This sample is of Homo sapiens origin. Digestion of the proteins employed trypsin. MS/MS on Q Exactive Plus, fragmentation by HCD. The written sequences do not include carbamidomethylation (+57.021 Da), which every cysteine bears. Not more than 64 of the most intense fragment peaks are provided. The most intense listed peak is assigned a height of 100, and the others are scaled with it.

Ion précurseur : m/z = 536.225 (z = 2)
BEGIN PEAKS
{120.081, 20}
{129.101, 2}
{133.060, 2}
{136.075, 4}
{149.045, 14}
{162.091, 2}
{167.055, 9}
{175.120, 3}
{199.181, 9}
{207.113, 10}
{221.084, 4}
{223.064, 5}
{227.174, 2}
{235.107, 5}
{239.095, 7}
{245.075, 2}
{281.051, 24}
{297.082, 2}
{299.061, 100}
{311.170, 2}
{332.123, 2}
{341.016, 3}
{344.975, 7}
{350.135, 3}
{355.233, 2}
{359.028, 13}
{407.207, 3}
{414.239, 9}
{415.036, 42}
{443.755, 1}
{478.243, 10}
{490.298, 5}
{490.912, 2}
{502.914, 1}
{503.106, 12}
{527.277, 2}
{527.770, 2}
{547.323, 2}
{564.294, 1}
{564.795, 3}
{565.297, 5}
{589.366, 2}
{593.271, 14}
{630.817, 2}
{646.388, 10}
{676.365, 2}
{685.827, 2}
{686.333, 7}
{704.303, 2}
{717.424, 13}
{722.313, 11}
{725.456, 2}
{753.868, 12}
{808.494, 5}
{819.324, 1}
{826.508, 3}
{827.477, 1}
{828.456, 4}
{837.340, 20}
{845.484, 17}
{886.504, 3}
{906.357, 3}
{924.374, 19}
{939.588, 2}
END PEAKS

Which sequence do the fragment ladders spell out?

The precursor at m/z 536.225, charge 2+, has a neutral mass of 1070.435 Da.

y ions, from the C-terminus, starting at water plus a proton (19.018):
y(n) 407.207: +388.189 = a gap that this step does not resolve
y(n) 478.243: +71.036 = A
y(n) 593.271: +115.028 = D
y(n) 722.313: +129.042 = E
y(n) 837.340: +115.027 = D
y(n) 924.374: +87.034 = S
Last y ion to MH+: 147.07 = F

The b ladder begins at 1.007 (a proton) and is read from the N-terminus:
b2 235.107: +234.100 = tentatively A + Y, or F + S, or H + P, order unknown
b3 350.135: +115.028 = D

Together the steps give FSDEDA<gap 388.189>, with each open stretch written as its mass.

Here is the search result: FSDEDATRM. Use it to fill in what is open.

The gap of 388.189 is TRM, calculated 388.189.
Calculated mass 1070.434 Da; observed 1070.435 Da.

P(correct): 99%
Annotation: 837.340 = y_7+; 120.081 = imm. F; 924.374 = y_8+; 593.271 = y_5+; 722.313 = y_6+; 207.113 = a_2+; 478.243 = y_4+; 235.107 = b_2+; 407.207 = y_3+; 906.357 = y_8-H2O+; 350.135 = b_3+; 332.123 = b_3-H2O+; 704.303 = y_6-H2O+; 819.324 = y_7-H2O+